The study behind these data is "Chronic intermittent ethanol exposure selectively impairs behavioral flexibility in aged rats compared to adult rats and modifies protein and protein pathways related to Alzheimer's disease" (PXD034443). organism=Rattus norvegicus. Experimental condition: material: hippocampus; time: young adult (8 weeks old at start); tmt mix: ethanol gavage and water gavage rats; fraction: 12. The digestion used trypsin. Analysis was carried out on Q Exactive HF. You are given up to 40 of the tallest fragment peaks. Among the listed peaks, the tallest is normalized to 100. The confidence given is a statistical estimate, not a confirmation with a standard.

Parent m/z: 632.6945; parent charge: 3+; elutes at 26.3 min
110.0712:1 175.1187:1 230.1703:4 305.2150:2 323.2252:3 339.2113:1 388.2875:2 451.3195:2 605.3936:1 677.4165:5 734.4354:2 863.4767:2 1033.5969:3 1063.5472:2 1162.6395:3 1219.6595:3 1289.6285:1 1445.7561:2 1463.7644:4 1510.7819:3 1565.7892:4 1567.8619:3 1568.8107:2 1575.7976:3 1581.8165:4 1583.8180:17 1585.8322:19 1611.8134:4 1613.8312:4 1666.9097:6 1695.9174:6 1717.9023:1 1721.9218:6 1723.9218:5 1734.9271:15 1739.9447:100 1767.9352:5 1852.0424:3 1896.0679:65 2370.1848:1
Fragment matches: 1896.0679 is precursor, 677.4165 is y3, 1219.6595 is b8, 1033.5969 is y6, 1162.6395 is y7, 451.3195 is y1, 305.2150 is whole tag, 734.4354 is b4, 863.4767 is b5, 1445.7561 is b10, 339.2113 is y3^2, 605.3936 is b3
Best candidate: TAK(+304.21)EEAERPEK(+304.21)
Certainty: probable, 90%
Calculated monoisotopic mass: 1895.0609 Da
Precursor error: +0.4 ppm
Bonds covered: 5 of 10
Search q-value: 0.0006
Protein match: Glucosidase 2 subunit beta (Prkcsh, F7EM53)
Organism: Rattus norvegicus
Measured neutral mass: 1895.062 Da
Stretches of unproven order: T1-K3, A6-R8, P9-E10